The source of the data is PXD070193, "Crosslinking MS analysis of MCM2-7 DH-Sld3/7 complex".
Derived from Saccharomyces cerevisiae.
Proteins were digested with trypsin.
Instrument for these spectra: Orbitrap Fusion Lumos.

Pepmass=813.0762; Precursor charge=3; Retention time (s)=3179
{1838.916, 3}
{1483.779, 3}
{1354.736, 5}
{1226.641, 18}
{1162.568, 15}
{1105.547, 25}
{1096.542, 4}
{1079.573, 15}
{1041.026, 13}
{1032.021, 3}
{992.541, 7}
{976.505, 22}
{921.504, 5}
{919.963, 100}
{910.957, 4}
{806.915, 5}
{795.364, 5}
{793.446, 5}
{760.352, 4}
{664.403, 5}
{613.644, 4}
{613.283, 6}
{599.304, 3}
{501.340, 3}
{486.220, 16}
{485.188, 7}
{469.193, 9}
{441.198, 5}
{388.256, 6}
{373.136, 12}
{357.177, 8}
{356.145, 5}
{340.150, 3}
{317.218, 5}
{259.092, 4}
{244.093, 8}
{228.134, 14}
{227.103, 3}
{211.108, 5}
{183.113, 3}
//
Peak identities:
ion	m/z
y16 2+	919.96
y19 2+	1105.55
y17 2+	976.51
y11	1226.64
b4	486.22
y20 2+	1162.57
y10	1079.57
b2	228.13
y18 2+	1041.03
internal NEE	373.14
b4-NH3	469.19
b3	357.18
internal NE	244.09
internal PEEE	485.19
y9	992.54
internal PEEEK	613.28
y4	388.26
y3	317.22
y12	1354.74
y8	921.50
internal PEE	356.15
y6	664.40
y7	793.45
y14 2+	806.92
b2-NH3	211.11
y19-H2O 2+	1096.54
internal EE	259.09
y16-H2O 2+	910.96
internal PEEEKF	760.35
y16	1838.92
b5	599.30
y13	1483.78
y18-H2O 2+	1032.02
internal PE	227.10
b3-NH3	340.15
y5	501.34
Suggested sequence: INEELPEEEKFSAQEYLAGLK
Est. probability: 99%
Runners-up: none in contention
Modified residues: none
Molecular formula: C109H169N25O38
Calculated mass: 2436.2060 Da
Precursor mass error: +0.3 ppm
Intensity explained: 96%
Bond coverage: 17 of 20
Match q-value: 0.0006